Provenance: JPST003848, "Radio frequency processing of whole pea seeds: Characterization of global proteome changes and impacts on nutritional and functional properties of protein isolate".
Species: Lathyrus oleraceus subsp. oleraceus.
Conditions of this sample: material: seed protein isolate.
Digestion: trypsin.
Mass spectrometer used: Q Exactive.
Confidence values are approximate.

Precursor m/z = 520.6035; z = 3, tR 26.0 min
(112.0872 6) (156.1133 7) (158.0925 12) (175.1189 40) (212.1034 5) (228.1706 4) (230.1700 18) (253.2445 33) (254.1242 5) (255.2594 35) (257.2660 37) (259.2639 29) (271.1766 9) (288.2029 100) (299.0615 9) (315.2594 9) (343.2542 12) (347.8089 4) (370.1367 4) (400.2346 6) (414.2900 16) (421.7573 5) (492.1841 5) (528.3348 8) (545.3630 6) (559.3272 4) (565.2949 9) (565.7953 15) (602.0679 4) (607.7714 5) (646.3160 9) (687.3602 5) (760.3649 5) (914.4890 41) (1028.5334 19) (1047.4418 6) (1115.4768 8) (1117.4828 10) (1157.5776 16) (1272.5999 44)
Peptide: (tmt)-LANRDDNEDLR [99%]
Molecular formula: C60[13C]4H107N20[15N]O24 | Theoretical neutral mass: 1558.7902 Da | Precursor mass error: -1.0 ppm | Intensity explained: 59% | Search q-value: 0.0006 | Observed mass: 1558.789 Da
Assigned peaks: {"y2": 288.2029, "b9": 1272.5999, "b6": 914.4890, "y1": 175.1189, "b7": 1028.5334, "tag ion": 230.1700, "b8": 1157.5776, "b2": 414.2900, "b1": 343.2542, "y1-NH3": 158.0925, "y5": 646.3160, "y2-NH3": 271.1766, "a1": 315.2594, "b3": 528.3348, "b5++": 400.2346, "imm R-NH3": 112.0872}